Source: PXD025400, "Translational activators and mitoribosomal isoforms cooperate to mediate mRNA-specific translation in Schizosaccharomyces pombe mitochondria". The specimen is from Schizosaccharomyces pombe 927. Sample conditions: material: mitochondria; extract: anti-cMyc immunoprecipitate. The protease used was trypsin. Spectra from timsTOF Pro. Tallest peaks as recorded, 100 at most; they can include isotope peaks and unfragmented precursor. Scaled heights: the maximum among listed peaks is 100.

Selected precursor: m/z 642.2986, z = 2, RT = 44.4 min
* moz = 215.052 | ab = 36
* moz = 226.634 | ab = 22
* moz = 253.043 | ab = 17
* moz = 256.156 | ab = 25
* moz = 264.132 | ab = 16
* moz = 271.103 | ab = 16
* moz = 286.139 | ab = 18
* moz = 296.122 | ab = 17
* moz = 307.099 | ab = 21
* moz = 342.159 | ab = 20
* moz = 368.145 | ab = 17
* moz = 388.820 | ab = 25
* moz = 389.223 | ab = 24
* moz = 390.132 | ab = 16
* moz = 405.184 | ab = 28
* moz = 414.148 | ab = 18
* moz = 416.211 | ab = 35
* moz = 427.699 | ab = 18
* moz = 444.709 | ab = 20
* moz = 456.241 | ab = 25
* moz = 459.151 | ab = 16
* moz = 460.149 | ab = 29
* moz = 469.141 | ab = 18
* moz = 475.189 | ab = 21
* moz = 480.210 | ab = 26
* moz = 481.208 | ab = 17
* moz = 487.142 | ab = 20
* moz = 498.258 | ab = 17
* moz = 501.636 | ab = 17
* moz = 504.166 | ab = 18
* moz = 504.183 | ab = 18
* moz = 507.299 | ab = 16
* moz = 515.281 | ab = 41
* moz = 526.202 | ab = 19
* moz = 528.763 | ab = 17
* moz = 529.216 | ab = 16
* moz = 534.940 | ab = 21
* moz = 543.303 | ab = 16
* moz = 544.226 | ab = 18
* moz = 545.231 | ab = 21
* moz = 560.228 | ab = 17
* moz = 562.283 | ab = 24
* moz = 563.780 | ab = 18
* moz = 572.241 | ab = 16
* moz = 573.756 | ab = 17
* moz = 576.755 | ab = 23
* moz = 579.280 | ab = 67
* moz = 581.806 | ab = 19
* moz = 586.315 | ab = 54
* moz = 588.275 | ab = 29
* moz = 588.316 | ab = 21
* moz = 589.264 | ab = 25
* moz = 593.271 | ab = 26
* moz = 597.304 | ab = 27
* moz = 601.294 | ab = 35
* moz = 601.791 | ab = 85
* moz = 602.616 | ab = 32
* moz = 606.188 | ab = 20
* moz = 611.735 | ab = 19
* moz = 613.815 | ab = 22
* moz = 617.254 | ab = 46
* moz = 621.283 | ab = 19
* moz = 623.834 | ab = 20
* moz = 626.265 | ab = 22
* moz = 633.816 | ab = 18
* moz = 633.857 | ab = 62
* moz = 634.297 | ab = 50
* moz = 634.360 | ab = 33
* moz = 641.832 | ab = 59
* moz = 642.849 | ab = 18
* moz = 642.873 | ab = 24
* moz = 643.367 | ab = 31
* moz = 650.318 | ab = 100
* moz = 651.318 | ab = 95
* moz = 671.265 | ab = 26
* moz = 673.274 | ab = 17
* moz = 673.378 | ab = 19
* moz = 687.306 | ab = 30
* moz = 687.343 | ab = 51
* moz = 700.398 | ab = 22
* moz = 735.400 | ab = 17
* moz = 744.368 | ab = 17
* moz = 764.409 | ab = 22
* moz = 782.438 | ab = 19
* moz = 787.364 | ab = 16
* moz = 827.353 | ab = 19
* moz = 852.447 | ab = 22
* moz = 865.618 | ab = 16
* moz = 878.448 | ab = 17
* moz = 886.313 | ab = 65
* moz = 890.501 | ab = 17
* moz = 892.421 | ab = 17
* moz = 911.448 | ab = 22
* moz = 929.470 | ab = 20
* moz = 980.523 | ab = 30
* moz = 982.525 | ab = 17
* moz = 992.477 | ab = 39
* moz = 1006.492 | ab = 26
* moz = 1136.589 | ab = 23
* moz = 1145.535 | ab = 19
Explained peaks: y4 = 480.21, y5 = 579.28, y6 = 650.32, y9 = 992.48, y3-H2O = 405.18, y4-CH4SO = 416.21, y5-CH4SO = 515.28, y6-CH4SO = 586.32, b3-NH3 = 390.13, b4-NH3 = 504.17, b5-NH3 = 617.25, b6-H2O = 687.31, b7-NH3 = 787.36, a2 = 264.13
Likeliest peptide: QYDNLAVGEM(ox)K
Match confidence: very high, 99%
Next best: none found
PTMs: oxidation on M10; Molecular formula: C54H86N14O20S; Matched intensity: 20%; Bond coverage: 4 of 10; Protein: Mitochondrial import receptor subunit tom5 (tom5, G2TRP7); Organism: Schizosaccharomyces pombe; Neutral mass: 1282.583 Da